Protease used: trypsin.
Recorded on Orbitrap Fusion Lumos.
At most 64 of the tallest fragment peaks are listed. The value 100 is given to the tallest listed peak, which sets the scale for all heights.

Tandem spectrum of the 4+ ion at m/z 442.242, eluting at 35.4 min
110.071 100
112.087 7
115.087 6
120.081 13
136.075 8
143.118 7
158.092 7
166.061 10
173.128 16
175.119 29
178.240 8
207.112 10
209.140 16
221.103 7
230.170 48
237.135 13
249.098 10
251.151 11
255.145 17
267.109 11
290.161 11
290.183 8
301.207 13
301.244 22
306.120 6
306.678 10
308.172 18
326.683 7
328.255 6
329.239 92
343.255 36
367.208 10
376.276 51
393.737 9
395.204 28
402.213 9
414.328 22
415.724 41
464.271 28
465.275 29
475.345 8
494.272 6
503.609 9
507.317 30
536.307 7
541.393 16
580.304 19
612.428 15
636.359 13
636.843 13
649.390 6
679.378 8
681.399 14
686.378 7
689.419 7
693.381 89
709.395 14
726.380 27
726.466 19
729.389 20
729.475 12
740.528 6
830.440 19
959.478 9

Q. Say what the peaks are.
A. y1 +K(tmt) = 376.276; y2 +M = 507.317; y3 +E = 636.359; y4 +G = 693.381; y5 +H = 830.440; y5^2 = 415.724; y6 +E = 959.478; y8^2 +SI = 580.304; y9^2 +L = 636.843; y10^2 +V = 686.378; y11^3 +H = 503.609; b4 = 395.204; b5 +V = 494.272; a4 = 367.208; int GIH = 308.172; immonium H = 110.071; cleaved tag = 230.170

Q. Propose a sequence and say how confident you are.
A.
1) SGIHVLSIEHGEMK(tmt), probability 0.99

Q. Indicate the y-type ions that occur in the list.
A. y1, y2, y3, y4, y5, y6, y8, y9, y10 and y11.

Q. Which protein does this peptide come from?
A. Pregnancy zone protein-like (PZP, A0ABI7YCX2), residues 506 to 519.

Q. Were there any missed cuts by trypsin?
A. No missed sites.

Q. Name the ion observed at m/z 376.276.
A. The peak at m/z 376.276 is assigned to y1, which represents the last residue (K), charge 1+.